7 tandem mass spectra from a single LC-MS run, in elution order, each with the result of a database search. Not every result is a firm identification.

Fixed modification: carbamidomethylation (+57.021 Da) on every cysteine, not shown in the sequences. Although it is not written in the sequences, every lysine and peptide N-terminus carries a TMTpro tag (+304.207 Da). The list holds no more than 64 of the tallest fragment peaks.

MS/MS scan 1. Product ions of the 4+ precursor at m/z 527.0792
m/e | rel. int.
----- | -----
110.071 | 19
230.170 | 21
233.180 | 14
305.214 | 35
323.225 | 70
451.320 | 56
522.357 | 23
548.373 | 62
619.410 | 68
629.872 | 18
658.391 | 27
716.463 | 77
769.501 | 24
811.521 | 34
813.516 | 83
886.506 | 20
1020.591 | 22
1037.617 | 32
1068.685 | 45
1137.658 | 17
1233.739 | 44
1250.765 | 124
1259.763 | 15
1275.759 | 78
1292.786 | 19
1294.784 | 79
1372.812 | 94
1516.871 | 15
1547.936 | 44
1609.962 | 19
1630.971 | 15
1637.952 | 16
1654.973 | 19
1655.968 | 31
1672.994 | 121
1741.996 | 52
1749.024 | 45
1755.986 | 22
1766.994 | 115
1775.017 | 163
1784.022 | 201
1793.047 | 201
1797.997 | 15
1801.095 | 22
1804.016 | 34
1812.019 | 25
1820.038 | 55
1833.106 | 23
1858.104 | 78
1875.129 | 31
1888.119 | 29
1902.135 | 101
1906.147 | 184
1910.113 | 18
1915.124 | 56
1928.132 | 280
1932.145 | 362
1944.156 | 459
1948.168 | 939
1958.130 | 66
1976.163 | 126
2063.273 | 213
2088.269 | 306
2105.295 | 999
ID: PRPRPEVRPPPAK 90%
Molecular formula: C83[13C]14H163N25[15N]4O22
Cleavages seen: 8 of 12
Measured neutral mass: 2104.288 Da
Termini: one end was not made by the enzyme
Marked peaks: {"tag ion": 305.214, "y1": 451.320, "y2": 522.357, "y3": 619.410, "y4": 716.463, "b4": 811.521, "y5": 813.516, "b6-NH3": 1020.591, "b6": 1037.617, "y7": 1068.685, "b8-NH3": 1275.759, "b8": 1292.786, "y9": 1294.784, "b9-NH3": 1372.812, "y11": 1547.936, "b12-NH3": 1637.952, "b12": 1654.973, "b12 isotope": 1655.968, "p": 2105.295}

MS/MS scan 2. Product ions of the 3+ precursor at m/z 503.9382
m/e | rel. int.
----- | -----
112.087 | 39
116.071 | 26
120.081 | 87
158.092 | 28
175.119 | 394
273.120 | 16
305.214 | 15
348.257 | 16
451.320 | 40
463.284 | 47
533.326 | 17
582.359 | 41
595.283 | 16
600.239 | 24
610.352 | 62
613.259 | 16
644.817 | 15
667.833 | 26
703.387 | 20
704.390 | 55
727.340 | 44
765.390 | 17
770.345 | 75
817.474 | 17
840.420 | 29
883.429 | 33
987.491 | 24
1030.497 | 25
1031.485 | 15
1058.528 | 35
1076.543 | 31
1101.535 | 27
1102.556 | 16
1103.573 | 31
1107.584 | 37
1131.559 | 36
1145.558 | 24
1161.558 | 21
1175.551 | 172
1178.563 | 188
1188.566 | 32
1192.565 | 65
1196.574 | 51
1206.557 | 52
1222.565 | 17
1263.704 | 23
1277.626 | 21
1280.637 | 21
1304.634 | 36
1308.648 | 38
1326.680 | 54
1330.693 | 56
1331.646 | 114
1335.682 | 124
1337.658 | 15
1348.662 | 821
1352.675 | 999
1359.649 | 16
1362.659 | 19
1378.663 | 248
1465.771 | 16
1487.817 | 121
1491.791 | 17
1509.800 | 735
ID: no peptide assigned
Measured neutral mass: 1508.793 Da

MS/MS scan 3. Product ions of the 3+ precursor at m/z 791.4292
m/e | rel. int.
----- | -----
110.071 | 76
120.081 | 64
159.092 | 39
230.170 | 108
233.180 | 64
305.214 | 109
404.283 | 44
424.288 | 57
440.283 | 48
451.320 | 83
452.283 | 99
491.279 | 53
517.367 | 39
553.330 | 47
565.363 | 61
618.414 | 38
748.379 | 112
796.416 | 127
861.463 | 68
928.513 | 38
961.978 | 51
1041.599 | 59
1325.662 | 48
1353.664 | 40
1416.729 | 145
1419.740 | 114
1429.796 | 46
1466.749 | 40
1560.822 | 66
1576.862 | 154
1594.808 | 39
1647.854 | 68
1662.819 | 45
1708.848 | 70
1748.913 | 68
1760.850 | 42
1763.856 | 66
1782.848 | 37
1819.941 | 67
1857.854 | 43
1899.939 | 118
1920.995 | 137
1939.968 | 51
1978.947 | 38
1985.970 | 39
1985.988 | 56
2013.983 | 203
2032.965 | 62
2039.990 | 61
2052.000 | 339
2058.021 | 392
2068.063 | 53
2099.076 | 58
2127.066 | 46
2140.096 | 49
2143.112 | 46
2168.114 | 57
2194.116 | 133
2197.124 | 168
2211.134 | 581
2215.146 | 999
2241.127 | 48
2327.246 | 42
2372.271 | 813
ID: no peptide assigned
Measured neutral mass: 2371.266 Da

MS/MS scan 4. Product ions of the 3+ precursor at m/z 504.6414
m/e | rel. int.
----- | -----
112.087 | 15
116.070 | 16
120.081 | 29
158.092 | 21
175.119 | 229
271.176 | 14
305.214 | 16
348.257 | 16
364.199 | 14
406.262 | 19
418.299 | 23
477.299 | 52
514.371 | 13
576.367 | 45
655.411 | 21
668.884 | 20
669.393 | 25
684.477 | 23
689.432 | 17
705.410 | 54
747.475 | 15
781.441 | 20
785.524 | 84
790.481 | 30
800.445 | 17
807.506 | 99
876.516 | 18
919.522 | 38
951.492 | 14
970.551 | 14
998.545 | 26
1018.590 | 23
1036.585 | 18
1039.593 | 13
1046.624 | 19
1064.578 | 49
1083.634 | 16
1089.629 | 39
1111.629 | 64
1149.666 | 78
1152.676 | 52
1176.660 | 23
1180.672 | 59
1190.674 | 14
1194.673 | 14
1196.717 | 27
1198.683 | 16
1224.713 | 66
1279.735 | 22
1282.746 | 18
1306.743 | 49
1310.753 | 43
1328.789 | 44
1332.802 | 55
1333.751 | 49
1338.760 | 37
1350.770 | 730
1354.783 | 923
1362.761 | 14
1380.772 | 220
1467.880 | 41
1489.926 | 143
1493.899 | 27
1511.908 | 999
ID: TAVETAVLLLR with a sodium ion in place of a proton (+21.982 Da) (unlocalised) 40%
Measured neutral mass: 1510.902 Da
Marked peaks: {"imm. R-NH3": 112.087, "y1-NH3": 158.092, "y1": 175.119, "y2-NH3": 271.176, "tag ion": 305.214, "b1": 406.262, "b2": 477.299, "y4": 514.371, "b3": 576.367, "y6": 684.477, "y7": 785.524, "y8-NH3": 919.522, "a7": 970.551, "b7": 998.545, "y9-NH3": 1018.590, "a8": 1083.634, "y10-NH3": 1089.629, "b8": 1111.629, "a9": 1196.717, "b9": 1224.713, "p": 1511.908}

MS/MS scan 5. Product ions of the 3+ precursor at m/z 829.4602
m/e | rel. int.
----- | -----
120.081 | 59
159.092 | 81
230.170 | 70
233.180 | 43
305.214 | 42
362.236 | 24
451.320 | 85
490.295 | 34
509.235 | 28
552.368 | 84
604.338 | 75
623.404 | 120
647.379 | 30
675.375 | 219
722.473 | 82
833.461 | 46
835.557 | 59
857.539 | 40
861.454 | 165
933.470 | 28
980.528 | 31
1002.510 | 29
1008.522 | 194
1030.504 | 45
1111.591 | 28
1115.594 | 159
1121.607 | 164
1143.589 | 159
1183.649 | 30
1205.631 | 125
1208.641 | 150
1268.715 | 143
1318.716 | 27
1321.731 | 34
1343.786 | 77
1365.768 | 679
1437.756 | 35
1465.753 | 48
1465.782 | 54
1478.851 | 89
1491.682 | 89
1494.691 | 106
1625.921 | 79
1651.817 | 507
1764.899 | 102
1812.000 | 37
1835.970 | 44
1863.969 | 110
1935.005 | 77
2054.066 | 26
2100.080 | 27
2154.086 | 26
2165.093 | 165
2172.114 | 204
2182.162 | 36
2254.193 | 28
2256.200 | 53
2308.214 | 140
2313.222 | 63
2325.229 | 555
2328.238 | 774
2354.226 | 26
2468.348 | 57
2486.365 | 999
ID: GQNAWFLPPQADIVATK plus a sodium ion in place of a proton (+21.982 Da), site not determined 90%
Measured neutral mass: 2485.359 Da
Marked peaks: {"imm. F": 120.081, "imm. W": 159.092, "tag ion": 305.214, "b1": 362.236, "y1": 451.320, "b2": 490.295, "y2": 552.368, "b3": 604.338, "y3": 623.404, "a4": 647.379, "b4": 675.375, "y4": 722.473, "a5": 833.461, "y5": 835.557, "b5": 861.454, "a6": 980.528, "b6": 1008.522, "b7": 1121.607, "y9": 1268.715, "y10": 1365.768, "y11": 1478.851, "y12": 1625.921, "b12": 1651.817, "b13": 1764.899, "y13": 1812.000, "a14": 1835.970, "b14": 1863.969, "b15": 1935.005, "p": 2486.365}

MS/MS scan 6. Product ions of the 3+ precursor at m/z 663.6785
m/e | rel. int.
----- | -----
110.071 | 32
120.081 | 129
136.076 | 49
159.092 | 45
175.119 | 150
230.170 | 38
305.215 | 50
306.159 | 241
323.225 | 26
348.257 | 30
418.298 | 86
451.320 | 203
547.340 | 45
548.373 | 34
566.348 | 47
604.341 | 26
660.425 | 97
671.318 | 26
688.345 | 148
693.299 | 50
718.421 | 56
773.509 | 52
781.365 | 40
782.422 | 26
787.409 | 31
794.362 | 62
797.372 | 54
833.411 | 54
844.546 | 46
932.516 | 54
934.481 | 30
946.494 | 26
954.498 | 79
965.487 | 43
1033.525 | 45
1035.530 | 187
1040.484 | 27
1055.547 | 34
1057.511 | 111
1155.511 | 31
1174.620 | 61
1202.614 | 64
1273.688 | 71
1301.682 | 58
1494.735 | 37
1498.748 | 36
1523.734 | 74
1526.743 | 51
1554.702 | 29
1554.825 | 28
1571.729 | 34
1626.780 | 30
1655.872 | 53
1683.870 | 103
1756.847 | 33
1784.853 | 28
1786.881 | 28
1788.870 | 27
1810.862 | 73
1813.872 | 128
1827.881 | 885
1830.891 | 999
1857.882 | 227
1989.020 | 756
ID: LWNVDTFVPVGEMR and a sodium ion in place of a proton (+21.982 Da), position not fixed by the fragments 90%
Measured neutral mass: 1988.014 Da
Marked peaks: {"imm. F": 120.081, "imm. W": 159.092, "y1": 175.119, "tag ion": 305.215, "y2": 306.159, "b1": 418.298, "y6-NH3": 671.318, "y6": 688.345, "b3": 718.421, "y7": 787.409, "y8": 934.481, "b5": 954.498, "y9": 1035.530, "b6": 1055.547, "y10-NH3": 1155.511, "a7": 1174.620, "b7": 1202.614, "a8": 1273.688, "b8": 1301.682, "y13-NH3": 1554.702, "b11": 1554.825, "y13": 1571.729, "a12": 1655.872, "b12": 1683.870, "p": 1989.020}

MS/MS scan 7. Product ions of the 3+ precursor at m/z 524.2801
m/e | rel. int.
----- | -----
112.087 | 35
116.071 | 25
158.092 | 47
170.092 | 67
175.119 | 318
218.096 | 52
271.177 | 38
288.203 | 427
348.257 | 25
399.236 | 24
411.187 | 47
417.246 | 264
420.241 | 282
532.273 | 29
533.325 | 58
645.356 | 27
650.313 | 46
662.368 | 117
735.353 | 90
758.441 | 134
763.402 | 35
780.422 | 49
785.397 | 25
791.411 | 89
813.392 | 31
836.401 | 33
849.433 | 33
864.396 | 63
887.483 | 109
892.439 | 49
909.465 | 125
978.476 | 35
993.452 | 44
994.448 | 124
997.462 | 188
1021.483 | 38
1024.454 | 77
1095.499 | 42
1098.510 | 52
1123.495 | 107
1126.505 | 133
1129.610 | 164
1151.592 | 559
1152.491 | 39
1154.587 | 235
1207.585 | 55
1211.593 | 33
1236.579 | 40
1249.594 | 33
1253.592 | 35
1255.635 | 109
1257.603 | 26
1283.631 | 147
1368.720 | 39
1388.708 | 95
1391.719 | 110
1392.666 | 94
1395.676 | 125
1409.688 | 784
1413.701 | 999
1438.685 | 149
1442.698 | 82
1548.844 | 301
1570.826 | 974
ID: DIEEIIDELR plus a sodium ion in place of a proton (+21.982 Da), site not determined 90%
Measured neutral mass: 1569.818 Da
Marked peaks: {"imm. R-NH3": 112.087, "y1-NH3": 158.092, "y1": 175.119, "y2-NH3": 271.177, "y2": 288.203, "y3-H2O": 399.236, "y3": 417.246, "b1": 420.241, "y4": 532.273, "b2": 533.325, "y5": 645.356, "b3": 662.368, "y6": 758.441, "a4": 785.397, "b4": 813.392, "y7-NH3": 892.439, "y7": 909.465, "y8-NH3": 1021.483, "y9": 1151.592, "b7": 1154.587, "a8": 1255.635, "b8": 1283.631, "p": 1570.826}

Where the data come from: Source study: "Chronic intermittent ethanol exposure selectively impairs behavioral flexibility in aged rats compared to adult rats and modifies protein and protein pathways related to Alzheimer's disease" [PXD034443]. The sample analysed here came from Rattus norvegicus. Experimental condition: material: hippocampus; time: aged (70 weeks old at start); tmt mix: ethanol gavage and water gavage rats; fraction: 12. The protease used was trypsin. Instrument | Q Exactive HF.